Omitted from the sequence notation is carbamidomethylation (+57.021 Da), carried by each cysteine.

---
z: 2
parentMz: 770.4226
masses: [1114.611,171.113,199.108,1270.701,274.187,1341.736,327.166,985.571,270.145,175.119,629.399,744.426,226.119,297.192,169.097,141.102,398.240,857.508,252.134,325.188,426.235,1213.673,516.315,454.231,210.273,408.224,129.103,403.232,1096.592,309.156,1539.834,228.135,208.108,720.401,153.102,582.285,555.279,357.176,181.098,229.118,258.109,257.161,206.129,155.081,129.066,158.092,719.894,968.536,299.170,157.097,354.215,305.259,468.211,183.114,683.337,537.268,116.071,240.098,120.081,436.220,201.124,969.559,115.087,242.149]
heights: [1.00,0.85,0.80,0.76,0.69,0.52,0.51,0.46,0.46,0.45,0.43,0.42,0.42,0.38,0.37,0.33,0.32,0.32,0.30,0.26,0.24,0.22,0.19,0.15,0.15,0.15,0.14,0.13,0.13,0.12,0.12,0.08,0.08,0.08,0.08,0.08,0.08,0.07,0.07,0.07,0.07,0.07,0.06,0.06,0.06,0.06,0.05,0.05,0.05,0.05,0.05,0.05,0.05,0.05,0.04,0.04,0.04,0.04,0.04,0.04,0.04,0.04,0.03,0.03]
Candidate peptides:
1) TPAGVEQIDILEVR - 0.99
Modified residues: none; Elemental formula: C67H114N18O23; Explained intensity: 91%; Backbone bonds with an ion: 13 of 13; Order not fixed by the main ion series: none
Annotation: 175.119 = y1; 274.187 = y2; 403.232 = y3; 516.315 = y4; 629.399 = y5; 744.426 = y6; 857.508 = y7; 985.571 = y8; 1114.611 = y9; 1213.673 = y10; 1270.701 = y11; 1341.736 = y12; 719.894 = y13++; 199.108 = b2; 270.145 = b3; 327.166 = b4; 426.235 = b5; 555.279 = b6; 683.337 = b7; 158.092 = y1-NH3; 257.161 = y2-NH3; 968.536 = y8-NH3; 1096.592 = y9-H2O; 181.098 = b2-H2O; 252.134 = b3-H2O; 309.156 = b4-H2O; 408.224 = b5-H2O; 537.268 = b6-H2O; 171.113 = a2; 242.149 = a3; 299.170 = a4; 398.240 = a5; 1539.834 = precursor; 129.066 = internal AG; 129.103 = internal GV-CO; 141.102 = internal PA-CO; 157.097 = internal GV; 169.097 = internal PA; 201.124 = internal VE-CO; 226.119 = internal PAG; 228.135 = internal AGV; 229.118 = internal VE; 240.098 = internal EQ-H2O; 258.109 = internal EQ; 325.188 = internal PAGV; 357.176 = internal VEQ; 454.231 = internal PAGVE; 582.285 = internal PAGVEQ; 720.401 = y13++ iso1

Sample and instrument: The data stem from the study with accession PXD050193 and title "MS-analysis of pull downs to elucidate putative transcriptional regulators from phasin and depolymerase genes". The sample analysed here came from Cupriavidus necator H16. Recorded for this sample: strain: Re2058/pCB113 (derived from H16); material: promoter pull-down eluate from crude protein extract; medium: mineral salts medium with canola oil and urea; treatment: promoter DNA pull-down. Digestion: trypsin. The data come from Q Exactive HF. Fragment peaks have been charge-reduced to 1+ wherever their charge could be determined.